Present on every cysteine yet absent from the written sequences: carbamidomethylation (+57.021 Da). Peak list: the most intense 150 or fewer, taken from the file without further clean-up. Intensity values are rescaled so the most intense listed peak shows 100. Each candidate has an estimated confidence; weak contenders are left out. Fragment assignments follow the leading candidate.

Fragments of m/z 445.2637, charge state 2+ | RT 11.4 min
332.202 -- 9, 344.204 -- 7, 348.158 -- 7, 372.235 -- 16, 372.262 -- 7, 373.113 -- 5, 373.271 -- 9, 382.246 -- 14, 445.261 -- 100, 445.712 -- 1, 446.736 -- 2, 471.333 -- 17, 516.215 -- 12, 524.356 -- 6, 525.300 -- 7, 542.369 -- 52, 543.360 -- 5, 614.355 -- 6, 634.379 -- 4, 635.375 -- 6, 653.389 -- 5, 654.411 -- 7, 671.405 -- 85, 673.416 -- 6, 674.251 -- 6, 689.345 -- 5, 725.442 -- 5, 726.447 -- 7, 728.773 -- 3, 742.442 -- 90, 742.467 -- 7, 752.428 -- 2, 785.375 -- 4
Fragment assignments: b3 (348.16); y3 (372.26); precursor++ (445.26); y4 (471.33); y5 (542.37); y6-H2O (653.39); y6 (671.41); y7 (742.44)
Call: FAEAVKPK
Reliability: firm
Explained intensity: 69%
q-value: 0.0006
From protein: Uncharacterized protein (CHLRE_07g338050v5, A8JCE9)
Location: 127-134
Measured neutral mass: 888.513 Da

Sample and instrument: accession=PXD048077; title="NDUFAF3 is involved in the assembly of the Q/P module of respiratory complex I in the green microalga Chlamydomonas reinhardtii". The sample was prepared from Chlamydomonas reinhardtii. Experimental condition: material: purified mitochondria; extract: immunoprecipitation eluate. Digestion protease: trypsin. Acquisition instrument: Q Exactive.